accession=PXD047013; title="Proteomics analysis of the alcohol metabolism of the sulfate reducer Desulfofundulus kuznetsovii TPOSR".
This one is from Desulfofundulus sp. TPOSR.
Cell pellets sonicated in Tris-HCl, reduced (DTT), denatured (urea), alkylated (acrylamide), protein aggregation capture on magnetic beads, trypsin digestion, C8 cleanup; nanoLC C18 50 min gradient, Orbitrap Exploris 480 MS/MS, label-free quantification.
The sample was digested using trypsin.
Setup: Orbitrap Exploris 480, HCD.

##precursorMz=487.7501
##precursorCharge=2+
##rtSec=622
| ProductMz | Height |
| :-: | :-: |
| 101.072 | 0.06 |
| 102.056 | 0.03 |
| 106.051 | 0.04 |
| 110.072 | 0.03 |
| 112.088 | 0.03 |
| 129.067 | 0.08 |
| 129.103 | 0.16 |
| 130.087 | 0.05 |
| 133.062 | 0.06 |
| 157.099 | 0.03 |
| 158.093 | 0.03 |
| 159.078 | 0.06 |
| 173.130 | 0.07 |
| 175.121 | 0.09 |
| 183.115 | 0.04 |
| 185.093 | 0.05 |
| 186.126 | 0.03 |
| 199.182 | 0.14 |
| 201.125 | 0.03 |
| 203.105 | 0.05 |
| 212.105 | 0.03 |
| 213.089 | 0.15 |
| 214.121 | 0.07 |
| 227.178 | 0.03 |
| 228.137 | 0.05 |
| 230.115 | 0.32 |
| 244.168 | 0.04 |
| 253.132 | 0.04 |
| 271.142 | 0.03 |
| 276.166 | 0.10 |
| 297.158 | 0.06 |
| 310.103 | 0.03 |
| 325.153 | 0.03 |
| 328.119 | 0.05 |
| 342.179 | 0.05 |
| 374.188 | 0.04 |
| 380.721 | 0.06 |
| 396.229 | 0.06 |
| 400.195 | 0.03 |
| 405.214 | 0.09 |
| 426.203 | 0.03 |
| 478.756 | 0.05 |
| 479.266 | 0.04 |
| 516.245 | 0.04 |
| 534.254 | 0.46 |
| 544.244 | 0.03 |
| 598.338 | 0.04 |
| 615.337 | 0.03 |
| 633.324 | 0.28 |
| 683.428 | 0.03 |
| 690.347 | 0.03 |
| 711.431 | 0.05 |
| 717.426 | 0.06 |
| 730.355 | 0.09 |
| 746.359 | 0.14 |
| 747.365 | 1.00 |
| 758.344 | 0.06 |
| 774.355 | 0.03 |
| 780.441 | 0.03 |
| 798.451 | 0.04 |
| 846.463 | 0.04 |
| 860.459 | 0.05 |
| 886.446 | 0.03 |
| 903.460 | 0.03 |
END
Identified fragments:
a2: 101.072
imm. E: 102.056
imm. R-NH3: 112.088
b2: 129.067
internal GV-CO: 129.103
internal GV: 157.099
y1-NH3: 158.093
y1: 175.121
internal VN-CO: 186.126
internal VN: 214.121
b3: 228.137
internal GVN: 271.142
y2: 276.166
b4-NH3: 325.153
b4: 342.179
y6²⁺: 374.188
y3: 405.214
y4-H2O: 516.245
y4: 534.254
y5: 633.324
y6-NH3: 730.355
y6: 747.365
y8-NH3: 886.446
y8: 903.460
Call: AGVNVEETR (99%)
Molecular formula: C39H67N13O16; Calculated mass: 973.4829 Da; Share of listed intensity explained: 56%; Neutral mass: 973.486 Da; Peptide ends: one end was not made by the enzyme